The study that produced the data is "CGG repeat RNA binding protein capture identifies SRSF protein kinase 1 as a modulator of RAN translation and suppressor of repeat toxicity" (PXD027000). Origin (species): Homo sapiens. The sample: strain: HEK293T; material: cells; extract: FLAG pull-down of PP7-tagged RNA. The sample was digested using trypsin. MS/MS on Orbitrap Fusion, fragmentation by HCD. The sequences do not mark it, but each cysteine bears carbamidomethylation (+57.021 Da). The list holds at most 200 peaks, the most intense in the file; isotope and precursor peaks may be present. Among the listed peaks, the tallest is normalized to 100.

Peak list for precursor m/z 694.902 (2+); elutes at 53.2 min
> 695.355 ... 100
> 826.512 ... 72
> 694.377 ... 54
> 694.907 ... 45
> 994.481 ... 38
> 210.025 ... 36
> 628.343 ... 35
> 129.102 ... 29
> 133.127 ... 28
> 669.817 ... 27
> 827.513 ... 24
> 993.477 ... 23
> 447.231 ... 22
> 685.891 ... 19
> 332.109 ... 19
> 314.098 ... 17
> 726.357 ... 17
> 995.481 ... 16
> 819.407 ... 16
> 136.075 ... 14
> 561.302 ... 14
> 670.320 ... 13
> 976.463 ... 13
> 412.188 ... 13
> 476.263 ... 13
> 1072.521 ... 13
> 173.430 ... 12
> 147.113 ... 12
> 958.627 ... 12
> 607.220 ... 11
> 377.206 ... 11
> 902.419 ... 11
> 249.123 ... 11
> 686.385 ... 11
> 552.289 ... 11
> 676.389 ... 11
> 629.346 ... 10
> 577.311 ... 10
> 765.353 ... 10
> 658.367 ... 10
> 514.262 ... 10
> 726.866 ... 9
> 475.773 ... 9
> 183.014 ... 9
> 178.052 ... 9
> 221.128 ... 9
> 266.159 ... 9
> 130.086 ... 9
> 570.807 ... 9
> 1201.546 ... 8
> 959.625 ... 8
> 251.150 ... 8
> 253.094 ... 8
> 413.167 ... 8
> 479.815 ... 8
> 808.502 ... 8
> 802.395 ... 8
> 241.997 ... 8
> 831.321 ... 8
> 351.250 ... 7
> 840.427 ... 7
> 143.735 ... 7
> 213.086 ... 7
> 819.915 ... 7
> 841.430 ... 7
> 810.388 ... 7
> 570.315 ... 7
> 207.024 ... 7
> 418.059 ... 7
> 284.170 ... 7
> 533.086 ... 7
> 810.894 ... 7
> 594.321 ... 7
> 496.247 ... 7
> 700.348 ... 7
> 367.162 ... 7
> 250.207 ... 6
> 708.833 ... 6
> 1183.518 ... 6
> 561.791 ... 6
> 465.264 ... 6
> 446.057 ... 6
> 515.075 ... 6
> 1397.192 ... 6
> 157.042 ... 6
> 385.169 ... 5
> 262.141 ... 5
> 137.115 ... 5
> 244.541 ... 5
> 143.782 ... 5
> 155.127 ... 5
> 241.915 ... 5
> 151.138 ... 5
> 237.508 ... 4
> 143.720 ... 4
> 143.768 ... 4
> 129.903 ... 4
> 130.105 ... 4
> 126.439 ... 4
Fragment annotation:
- y1, 151.138
- y2, 250.207
- y3, 351.250
- y8, 826.512
- y9, 958.627
- y9++, 479.815
- b3, 332.109
- y1-H2O, 133.127
- y8-H2O, 808.502
- b3-H2O, 314.098
- b4-H2O, 413.167
- b7-NH3, 700.348
- b11-H2O++, 561.302
- b11-NH3++, 561.791
- parent-H2O++, 685.891
- parent-NH3++, 686.385
- parent++, 694.907
- internal PGAHL, 476.263
- internal PGAHLT, 577.311
- y8 iso1, 827.513
- y9 iso1, 959.625
Sequences that fit:
1. EDSVK(+4)PGAHLTVK(+4) [99%]
PTMs: a SILAC label on K5 and a SILAC label on K13
Elemental formula: C60H93[2H]8N17O20
Theoretical neutral mass: 1387.7911 Da
Matched intensity: 27%
Cleavages seen: 6 of 12